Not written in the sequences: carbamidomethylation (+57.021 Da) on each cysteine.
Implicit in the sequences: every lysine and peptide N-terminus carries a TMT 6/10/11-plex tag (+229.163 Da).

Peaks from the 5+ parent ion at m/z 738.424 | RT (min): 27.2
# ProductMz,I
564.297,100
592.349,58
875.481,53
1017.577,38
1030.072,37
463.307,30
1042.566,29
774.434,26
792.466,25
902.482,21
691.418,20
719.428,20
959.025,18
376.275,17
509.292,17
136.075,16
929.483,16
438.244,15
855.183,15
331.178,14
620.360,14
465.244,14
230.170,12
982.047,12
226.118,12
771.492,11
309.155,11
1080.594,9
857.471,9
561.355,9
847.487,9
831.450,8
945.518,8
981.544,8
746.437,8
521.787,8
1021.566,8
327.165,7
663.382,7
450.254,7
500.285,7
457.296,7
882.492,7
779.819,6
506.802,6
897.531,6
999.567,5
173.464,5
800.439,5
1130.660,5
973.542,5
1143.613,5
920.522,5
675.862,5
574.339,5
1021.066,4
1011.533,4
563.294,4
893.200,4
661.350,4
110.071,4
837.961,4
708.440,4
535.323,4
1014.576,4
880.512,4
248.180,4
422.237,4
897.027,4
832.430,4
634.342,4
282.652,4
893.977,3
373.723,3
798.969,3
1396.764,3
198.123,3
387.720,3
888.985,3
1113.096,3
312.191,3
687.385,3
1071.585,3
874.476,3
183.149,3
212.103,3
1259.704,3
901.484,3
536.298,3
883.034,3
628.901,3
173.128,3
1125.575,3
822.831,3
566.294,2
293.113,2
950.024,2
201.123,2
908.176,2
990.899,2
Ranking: {"NLYVYENPETIPRPISTFKPVPIGQK": "90%"}
Modifications: only the fixed ones
Elemental formula: C164[13C]12H278N37[15N]3O45
Calculated mass: 3687.1008 Da
Explained intensity: 15%
Bond coverage: 12 of 25
Protein match: ATP-dependent RNA helicase DHH1 (CTHT_0018310, G0S2S5)
Residues: 412-437
Stretches of unproven order: N1-L2, T10-I11, P12-V21, P22-I23, G24-Q25
Matched peaks:
719.428 → b4
376.275 → y1
136.075 → imm Y
855.183 → y19³⁺
620.360 → b3
230.170 → whole tag
771.492 → y5
561.355 → y3
457.296 → b2
882.492 → b5
779.819 → y17³⁺
1011.533 → b6
893.200 → y20³⁺
708.440 → y15³⁺
1125.575 → b7
822.831 → y18³⁺

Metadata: Sample from Thermochaetoides thermophila. The study asks how the thermophilic fungus Chaetomium thermophilum adapts to high temperature. Mycelia grown for 3 days at the minimum, optimum and maximum growth temperatures (30, 50 and 55 °C) were compared by TMT-labelled quantitative proteomics and HILIC-enriched N-glycoproteomics. The sample: strain: CGMCC 3.17990; material: mycelium; medium: CCM medium; time: 3 days growth; temperature: 30, 50 and 55 °C mixed in one TMT set; fraction: 8. The digestion used trypsin. The mass spectrometer used was Q Exactive Plus, with HCD as the fragmentation method.